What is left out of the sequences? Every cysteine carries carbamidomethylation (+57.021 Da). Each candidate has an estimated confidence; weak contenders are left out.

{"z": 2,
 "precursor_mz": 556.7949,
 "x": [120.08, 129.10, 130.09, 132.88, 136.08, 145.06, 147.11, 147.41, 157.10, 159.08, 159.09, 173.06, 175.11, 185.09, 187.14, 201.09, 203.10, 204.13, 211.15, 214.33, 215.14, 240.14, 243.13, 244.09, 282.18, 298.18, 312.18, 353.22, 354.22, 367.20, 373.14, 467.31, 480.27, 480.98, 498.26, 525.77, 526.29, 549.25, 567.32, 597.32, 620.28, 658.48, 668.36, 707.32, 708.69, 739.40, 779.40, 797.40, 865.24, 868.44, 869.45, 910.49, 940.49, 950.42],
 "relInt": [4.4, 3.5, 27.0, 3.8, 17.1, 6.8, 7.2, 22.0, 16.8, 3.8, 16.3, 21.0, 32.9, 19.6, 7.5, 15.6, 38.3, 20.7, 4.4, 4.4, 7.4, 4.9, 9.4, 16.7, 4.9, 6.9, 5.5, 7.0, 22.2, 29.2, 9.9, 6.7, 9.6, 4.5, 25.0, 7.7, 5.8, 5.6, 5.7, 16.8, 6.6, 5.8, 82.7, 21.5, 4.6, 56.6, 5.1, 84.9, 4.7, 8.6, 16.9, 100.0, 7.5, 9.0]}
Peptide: TTLETSLYGK
Confidence: confident, 99%
PTMs: none
Formula: C49H81N11O18
Theoretical neutral mass: 1111.5761 Da
Backbone bonds with an ion: 7 of 9
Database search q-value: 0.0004
Source protein: Uncharacterized protein LOC113498456 (LOC113498456, A0A7E5W1U3)
Species: Trichoplusia ni
Observed mass: 1111.575 Da
Identified fragments: 147.11 (y1), 204.13 (y2), 367.20 (y3), 567.32 (y5), 668.36 (y6), 797.40 (y7), 910.49 (y8), 203.10 (b2), 129.10 (y1-18), 130.09 (y1-17), 779.40 (y7-18), 185.09 (b2-18), 298.18 (b3-18), 175.11 (a2), 187.14 (internal TL-28), 215.14 (internal TL), 243.13 (internal LE), 136.08 (imm Y)

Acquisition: Species listed for the study: Spodoptera frugiperda and Trichoplusia ni. The sample: strain: High Five; material: cells; extract: tryptic peptides, high pH reversed-phase prefractionated; method: MaxQuant Andromeda peak list, HCD FTMS. Enzyme used for proteolysis: trypsin. Note that fragments of known charge are reported as if singly charged.